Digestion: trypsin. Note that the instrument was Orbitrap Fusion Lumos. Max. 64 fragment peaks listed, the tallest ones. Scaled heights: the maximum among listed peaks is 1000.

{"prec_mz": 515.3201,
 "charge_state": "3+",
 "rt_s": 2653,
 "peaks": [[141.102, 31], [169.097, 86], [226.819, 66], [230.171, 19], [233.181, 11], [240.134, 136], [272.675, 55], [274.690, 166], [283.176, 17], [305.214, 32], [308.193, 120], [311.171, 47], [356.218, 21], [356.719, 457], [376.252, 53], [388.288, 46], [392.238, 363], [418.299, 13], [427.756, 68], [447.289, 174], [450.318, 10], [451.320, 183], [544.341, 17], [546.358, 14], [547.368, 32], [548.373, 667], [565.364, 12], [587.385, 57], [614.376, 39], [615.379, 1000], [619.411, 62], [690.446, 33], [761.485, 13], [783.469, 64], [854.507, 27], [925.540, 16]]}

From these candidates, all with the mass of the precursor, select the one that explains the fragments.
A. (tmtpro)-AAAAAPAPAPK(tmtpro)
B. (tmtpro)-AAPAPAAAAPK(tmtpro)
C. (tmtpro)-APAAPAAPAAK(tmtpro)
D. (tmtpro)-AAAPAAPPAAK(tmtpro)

B, that is, (tmtpro)-AAPAPAAAAPK(tmtpro).

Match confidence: 99%
What each peak is: 615.379 b4; 548.373 y2; 451.320 y1; 447.289 b2; 274.690 y2^2+; 240.134 int. APA; 169.097 int. AP; 783.469 b6; 619.411 y3; 587.385 a4; 376.252 b1; 311.171 int. APAA; 690.446 y4; 305.214 cleaved tag; 141.102 int. AP-CO; 854.507 b7; 544.341 b3; 925.540 b8; 761.485 y5